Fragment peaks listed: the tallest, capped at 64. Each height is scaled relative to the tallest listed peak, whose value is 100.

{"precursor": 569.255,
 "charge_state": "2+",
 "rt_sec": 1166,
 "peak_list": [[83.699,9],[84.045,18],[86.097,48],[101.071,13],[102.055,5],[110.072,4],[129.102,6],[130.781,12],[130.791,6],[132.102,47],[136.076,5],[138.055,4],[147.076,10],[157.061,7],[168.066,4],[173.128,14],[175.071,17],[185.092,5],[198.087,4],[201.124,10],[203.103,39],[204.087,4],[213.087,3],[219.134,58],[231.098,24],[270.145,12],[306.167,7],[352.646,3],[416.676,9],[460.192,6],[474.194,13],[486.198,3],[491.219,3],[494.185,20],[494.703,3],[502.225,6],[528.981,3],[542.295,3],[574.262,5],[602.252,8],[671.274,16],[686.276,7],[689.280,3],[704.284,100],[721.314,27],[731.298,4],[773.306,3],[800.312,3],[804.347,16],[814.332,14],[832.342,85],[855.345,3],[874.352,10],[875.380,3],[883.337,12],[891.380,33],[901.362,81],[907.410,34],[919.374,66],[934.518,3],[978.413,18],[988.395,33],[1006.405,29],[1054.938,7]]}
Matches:
* TEDRSDQSSL: near certain, 99%
PTMs: none
Formula: C43H72N14O22
Matched intensity: 79%
Bond coverage: 6 of 9
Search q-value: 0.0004
Species: Homo sapiens
Precursor neutral mass: 1136.495 Da
Order taken from the database: T1-E2, D3-R4, S5-D6
Ion assignments: 84.045 imm(E-H2O), 86.097 imm(L/I), 101.071 imm(Q), 102.055 imm(E), 132.102 y1+, 147.076 SS-CO internal, 157.061 SS-H2O internal, 175.071 SS internal, 201.124 y2-H2O+, 203.103 a2+, 213.087 b2-H2O+, 219.134 y2+, 231.098 b2+, 306.167 y3+, 352.646 b6++, 416.676 b7++, 460.192 b8++, 474.194 DRSD internal, 494.703 b9-H2O++, 502.225 b4+, 686.276 b6-H2O+, 704.284 b6+, 804.347 a7+, 814.332 b7-H2O+, 832.342 b7+, 891.380 a8+, 901.362 b8-H2O+, 907.410 y8+, 919.374 b8+, 978.413 a9+, 988.395 b9-H2O+, 1006.405 b9+

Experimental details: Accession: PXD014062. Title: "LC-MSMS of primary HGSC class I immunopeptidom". Derived from Homo sapiens. Sample details: material: ovarian tumor tissue; clinical group: high-grade serous ovarian carcinoma; extract: MHC class I immunoprecipitated peptides (W6/32). Digestion enzyme: none used. Analysis was carried out on Q Exactive HF.